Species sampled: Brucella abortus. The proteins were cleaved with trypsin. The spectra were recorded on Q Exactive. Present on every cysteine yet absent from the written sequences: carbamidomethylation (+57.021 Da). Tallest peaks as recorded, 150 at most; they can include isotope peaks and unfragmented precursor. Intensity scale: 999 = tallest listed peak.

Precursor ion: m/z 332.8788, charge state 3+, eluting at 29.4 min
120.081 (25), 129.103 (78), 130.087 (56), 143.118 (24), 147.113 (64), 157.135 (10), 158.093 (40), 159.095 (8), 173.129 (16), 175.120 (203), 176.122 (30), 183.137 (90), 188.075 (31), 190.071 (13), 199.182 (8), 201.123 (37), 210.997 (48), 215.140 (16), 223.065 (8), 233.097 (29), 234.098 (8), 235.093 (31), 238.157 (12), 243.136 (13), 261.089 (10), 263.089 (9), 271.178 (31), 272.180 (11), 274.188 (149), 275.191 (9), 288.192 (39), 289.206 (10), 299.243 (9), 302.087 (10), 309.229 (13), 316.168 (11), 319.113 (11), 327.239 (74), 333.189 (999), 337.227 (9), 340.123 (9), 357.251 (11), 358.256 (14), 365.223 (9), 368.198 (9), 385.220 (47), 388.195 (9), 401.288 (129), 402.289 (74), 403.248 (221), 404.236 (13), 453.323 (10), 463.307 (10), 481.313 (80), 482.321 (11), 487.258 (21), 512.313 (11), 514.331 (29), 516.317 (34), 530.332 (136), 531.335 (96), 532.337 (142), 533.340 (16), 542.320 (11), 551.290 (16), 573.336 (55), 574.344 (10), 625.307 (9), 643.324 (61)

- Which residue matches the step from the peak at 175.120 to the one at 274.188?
  The match is valine (V): gap 99.068, residue mass 99.068.

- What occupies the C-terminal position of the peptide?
  Arginine (R)

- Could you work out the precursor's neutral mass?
  Neutral mass: 995.615 Da; formula: (m/z − 1.00728) × 3.

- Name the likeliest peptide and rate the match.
  KVVPGLEVR [very strong]

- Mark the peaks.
  175.120  y1
274.188  y2
516.317  y4
573.336  y5
327.239  b3
481.313  b5
158.093  y1-NH3
385.220  y3-H2O
309.229  b3-H2O
463.307  b5-H2O
403.248  b8-NH3(2+)
299.243  a3
215.140  internal LE-CO
243.136  internal LE
159.095  y1-NH3 M+1
176.122  y1 M+1
275.191  y2 M+1
482.321  b5 M+1
574.344  y5 M+1

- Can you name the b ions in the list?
  b3 and b5.

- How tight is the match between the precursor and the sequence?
  Referenced to the computed m/z of 332.8782, the error is +1.8 ppm.

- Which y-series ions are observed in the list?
  y1, y2, y4 and y5.

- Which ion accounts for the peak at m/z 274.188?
  m/z 274.188 = y2; the last 2 residues (VR), charge 1+.